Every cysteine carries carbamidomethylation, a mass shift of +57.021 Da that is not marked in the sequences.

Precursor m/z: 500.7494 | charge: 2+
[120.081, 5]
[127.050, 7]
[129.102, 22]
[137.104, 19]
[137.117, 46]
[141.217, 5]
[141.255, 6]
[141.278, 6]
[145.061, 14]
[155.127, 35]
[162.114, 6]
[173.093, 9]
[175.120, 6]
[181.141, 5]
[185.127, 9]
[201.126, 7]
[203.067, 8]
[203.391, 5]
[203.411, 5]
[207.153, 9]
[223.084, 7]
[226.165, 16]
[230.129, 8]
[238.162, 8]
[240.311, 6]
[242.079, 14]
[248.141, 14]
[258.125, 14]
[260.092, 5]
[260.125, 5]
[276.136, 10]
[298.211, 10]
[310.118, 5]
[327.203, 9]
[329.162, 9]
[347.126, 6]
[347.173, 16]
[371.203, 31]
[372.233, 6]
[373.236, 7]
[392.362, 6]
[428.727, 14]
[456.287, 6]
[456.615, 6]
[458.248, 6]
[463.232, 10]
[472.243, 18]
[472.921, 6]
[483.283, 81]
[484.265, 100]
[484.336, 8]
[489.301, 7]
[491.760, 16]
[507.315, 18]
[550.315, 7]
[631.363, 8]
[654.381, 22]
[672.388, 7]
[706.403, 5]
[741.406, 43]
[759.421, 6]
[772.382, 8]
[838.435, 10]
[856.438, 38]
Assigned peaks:
| m/z | ion |
|---|---|
| 120.08 | immonium F |
| 127.05 | b2-H2O |
| 137.12 | y1-H2O |
| 145.06 | b2 |
| 155.13 | y1 |
| 242.08 | b3-H2O |
| 260.09 | b3 |
| 347.13 | b4 |
| 371.20 | y3 |
| 428.73 | y7++ |
| 458.25 | int SFK[+8.0142]S |
| 463.23 | y8-H2O++ |
| 472.24 | y8++ |
| 489.30 | y4-H2O |
| 507.32 | y4 |
| 654.38 | y5 |
| 741.41 | y6 |
| 838.44 | y7-H2O |
| 856.44 | y7 |
Proposed peptide: GSDSFK[+8.0142]SEK[+8.0142]
Certainty: 0.99
Calculated mass: 999.4844 Da
Precursor mass error: -0.1 ppm
Matched intensity: 39%
Protein: THO complex subunit 2 (THOC2, Q8NI27)
Protein positions: 1541-1549
Residues the ladder does not order: S7-E8

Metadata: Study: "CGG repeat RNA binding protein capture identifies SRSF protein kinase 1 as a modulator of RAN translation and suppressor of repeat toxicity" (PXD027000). Derived from Homo sapiens. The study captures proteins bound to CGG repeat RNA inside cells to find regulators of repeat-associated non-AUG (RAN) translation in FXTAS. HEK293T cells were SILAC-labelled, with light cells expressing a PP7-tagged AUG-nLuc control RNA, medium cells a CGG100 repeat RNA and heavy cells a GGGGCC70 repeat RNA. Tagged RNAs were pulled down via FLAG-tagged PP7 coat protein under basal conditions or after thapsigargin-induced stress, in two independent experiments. The sample: strain: HEK293T; material: cells; extract: FLAG pull-down of PP7-tagged RNA. The digesting enzyme was trypsin. The peptide ions were fragmented by HCD; the mass spectrometer was Orbitrap Fusion.